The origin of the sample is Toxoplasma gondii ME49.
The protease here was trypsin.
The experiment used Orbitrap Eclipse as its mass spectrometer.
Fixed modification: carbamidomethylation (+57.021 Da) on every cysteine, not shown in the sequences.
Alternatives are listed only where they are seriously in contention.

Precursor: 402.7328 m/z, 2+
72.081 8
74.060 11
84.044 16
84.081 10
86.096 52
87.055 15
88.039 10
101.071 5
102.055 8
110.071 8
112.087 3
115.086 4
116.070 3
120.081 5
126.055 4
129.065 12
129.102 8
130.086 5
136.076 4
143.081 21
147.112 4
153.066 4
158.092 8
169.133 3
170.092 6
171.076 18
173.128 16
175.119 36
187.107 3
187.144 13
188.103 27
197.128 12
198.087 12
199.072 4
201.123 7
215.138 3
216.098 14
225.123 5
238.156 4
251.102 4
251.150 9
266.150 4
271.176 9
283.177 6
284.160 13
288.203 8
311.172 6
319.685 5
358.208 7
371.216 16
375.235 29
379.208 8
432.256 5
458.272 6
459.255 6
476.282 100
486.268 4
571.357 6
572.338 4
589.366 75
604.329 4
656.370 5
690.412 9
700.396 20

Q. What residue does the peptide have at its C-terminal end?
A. That is arginine (R).

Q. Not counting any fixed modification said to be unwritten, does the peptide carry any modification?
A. No modification to report.

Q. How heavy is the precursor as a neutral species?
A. The neutral mass is 803.451 Da, from (m/z − 1.00728) × 2.

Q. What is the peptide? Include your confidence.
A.
1. NTLTSIR | 0.99

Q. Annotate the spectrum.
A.
ion	m/z
imm T	74.06
imm L/I	86.10
a1	87.06
imm R-NH3	112.09
y1-NH3	158.09
internal-SI-CO	173.13
y1	175.12
internal-TL-CO	187.14
a2	188.10
internal-TL-H2O	197.13
b2-H2O	198.09
b2-NH3	199.07
internal-SI	201.12
internal-TL	215.14
b2	216.10
y2-NH3	271.18
y2	288.20
b3-H2O	311.17
y3-NH3	358.21
y3	375.24
y4-H2O	458.27
y4-NH3	459.26
y4	476.28
y5-H2O	571.36
y5-NH3	572.34
y5	589.37
y6	690.41

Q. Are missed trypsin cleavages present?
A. The peptide contains none.